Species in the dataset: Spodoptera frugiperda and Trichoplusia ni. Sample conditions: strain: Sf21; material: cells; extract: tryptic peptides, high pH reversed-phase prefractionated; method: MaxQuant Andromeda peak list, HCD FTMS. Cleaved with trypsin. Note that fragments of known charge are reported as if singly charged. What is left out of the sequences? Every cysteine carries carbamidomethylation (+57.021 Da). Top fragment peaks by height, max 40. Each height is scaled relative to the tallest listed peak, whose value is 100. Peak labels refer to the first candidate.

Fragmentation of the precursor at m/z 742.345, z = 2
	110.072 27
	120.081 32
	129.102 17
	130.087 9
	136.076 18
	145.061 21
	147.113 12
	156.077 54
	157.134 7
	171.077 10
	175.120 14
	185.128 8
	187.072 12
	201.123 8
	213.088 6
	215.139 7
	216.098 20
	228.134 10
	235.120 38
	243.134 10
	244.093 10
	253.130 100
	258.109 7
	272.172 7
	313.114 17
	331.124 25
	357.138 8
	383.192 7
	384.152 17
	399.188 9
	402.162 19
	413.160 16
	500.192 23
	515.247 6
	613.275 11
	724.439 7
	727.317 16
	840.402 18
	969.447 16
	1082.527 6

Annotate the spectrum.
110.072 is imm H; 145.061 is b2; 156.077 is y1; 157.134 is int. AL-CO; 185.128 is int. AL; 187.072 is int. AD; 201.123 is int. LS; 215.139 is int. LE-CO; 216.098 is b3; 228.134 is int. LN; 235.120 is y2-H2O; 243.134 is int. LE; 244.093 is int. GAD; 253.130 is y2; 258.109 is int. ADA; 313.114 is b4-H2O; 331.124 is b4; 384.152 is b5-H2O; 402.162 is b5; 413.160 is y3; 500.192 is y4; 515.247 is b6; 613.275 is y5; 727.317 is y6; 840.402 is y7; 969.447 is y8; 1082.527 is y9

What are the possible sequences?
SGADALELNLSCPH, probability 0.99